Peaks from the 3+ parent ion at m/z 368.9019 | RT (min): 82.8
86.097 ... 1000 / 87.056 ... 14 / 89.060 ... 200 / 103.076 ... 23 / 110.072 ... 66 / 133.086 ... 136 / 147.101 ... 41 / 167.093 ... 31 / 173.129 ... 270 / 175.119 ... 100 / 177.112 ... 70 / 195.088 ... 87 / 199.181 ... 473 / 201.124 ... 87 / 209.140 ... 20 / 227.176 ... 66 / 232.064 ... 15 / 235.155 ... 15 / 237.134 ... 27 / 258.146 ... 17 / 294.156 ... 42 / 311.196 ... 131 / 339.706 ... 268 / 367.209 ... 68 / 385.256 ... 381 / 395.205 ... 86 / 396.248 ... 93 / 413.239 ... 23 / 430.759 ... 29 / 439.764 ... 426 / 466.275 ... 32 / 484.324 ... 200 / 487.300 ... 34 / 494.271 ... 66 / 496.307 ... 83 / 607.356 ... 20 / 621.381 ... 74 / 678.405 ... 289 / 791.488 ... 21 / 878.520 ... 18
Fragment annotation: immonium L/I at 86.097, immonium H at 110.072, GH-CO internal at 167.093, IS-CO internal at 173.129, y1 at 175.119, GH internal at 195.088, a2 at 199.181, IS internal at 201.124, HV-CO internal at 209.140, b2 at 227.176, HV internal at 237.134, SLG internal at 258.146, GHV internal at 294.156, y6²⁺ at 339.706, y3 at 385.256, SLGH internal at 395.205, y7²⁺ at 396.248, y8-H2O²⁺ at 430.759, y8²⁺ at 439.764, y4 at 484.324, y9-H2O²⁺ at 487.300, y9²⁺ at 496.307, y6 at 678.405, y7 at 791.488, y8 at 878.520
Candidate: LISLGHVPIR, probability 99%
Formula: C51H89N15O12 | Explained intensity: 82% | Backbone bonds with an ion: 7 of 9 | Source protein: ATP-dependent helicase NAM7 (NAM7, P30771) | Position in protein: 624-633 | Protein's organism: Saccharomyces cerevisiae | Observed mass: 1103.684 Da | Residues the ladder does not order: G5-H6, P8-I9

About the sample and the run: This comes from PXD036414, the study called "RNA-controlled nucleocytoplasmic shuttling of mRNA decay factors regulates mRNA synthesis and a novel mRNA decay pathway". Sample from Saccharomyces cerevisiae. The sample: treatment: anti-FLAG pull-down (bait Xrn1-FLAG); extract: SDS-PAGE in-gel tryptic digest. For digestion, trypsin was used. Precursors were fragmented using HCD; instrument: Q Exactive.